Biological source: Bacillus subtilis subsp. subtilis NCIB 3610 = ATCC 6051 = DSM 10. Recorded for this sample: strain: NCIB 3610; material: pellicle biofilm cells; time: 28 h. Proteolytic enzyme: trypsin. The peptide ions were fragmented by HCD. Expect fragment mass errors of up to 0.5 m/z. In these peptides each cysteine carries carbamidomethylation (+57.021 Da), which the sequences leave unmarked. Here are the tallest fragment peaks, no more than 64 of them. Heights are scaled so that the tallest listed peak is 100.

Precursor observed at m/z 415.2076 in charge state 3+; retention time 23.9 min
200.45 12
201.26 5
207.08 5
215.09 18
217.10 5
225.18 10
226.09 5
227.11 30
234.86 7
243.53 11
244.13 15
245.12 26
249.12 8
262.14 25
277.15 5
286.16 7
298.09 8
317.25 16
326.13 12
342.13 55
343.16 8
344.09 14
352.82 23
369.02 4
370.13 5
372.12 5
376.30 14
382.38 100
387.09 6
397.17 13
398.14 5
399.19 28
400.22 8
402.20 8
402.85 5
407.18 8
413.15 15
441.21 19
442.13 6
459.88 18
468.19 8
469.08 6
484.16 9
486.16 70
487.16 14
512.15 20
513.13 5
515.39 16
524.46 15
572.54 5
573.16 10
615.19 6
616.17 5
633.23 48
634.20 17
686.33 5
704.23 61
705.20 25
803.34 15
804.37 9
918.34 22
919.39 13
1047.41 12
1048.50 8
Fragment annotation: y2 +SR = 262.14; y3 +H = 399.19; y4 +S = 486.16; y4^2 = 243.53; y5 +F = 633.23; y5^2 = 317.25; y6 +A = 704.23; y6^2 = 352.82; y7 +V = 803.34; y7^2 = 402.20; y8 +D = 918.34; y8^2 = 459.88; y9 +E = 1047.41; y9^2 = 524.46; y10^2 +P = 573.16; y10^3 = 382.38; b3 +VPE = 326.13; b4 +D = 441.21; y4-18 = 468.19; y5-18 = 615.19; y6-18 = 686.33; a3 = 298.09; a4 = 413.15; y3 isotope = 400.22; b4 isotope = 442.13; y4 isotope = 487.16; y5 isotope = 634.20; y6 isotope = 705.20; y7 isotope = 804.37; y8 isotope = 919.39; y9 isotope = 1048.50
Possible peptides:
1) VPEDVAFSHSR [99%]
Modifications: none | Molecular formula: C54H82N16O18 | Explained intensity: 64% | Bonds covered: 9 of 10 | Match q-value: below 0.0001 | From protein: Urease subunit alpha (ureC, P77837) | Residues: 329-339 | Species: Bacillus subtilis | Observed mass: 1242.601 Da | Order taken from the database: S10-R11